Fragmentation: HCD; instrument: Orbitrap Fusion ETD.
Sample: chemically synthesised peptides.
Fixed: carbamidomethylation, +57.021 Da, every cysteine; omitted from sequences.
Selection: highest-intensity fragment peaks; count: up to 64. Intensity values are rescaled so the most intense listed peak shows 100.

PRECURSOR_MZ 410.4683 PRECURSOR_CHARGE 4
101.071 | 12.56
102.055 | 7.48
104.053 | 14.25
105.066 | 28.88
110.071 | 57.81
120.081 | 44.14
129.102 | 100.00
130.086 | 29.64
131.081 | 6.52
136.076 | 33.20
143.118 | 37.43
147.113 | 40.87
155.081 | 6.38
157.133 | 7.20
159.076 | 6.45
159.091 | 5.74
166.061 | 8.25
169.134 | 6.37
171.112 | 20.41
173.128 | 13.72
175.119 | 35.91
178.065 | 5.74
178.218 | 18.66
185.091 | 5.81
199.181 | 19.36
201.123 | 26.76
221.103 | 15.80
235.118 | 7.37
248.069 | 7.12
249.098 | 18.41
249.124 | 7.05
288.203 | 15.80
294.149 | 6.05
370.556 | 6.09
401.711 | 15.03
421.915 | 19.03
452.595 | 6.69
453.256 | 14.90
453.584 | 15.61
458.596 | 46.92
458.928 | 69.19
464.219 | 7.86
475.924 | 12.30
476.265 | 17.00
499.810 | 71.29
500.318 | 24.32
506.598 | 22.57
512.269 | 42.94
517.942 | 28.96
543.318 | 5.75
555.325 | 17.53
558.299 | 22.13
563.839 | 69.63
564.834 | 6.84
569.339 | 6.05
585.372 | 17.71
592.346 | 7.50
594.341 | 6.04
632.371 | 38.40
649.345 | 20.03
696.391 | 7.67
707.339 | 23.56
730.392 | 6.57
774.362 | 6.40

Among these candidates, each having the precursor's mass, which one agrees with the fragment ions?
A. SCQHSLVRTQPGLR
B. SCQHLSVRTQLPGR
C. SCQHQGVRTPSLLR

Choice C (SCQHQGVRTPSLLR). Matching b and y ions: 8 for A, 7 for B and 10 for C.

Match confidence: near certain, 99%
Interpreted peaks: {"y1": 175.12, "y2": 288.20, "y5": 585.37, "y9^2+": 499.81, "y10^2+": 563.84, "y11^2+": 632.37, "y11^3+": 421.92, "y12^2+": 696.39, "y13^3+": 517.94, "b2": 248.07, "y10-17^2+": 555.33, "Q immonium": 101.07, "H immonium": 110.07, "y9^2+ M+1": 500.32}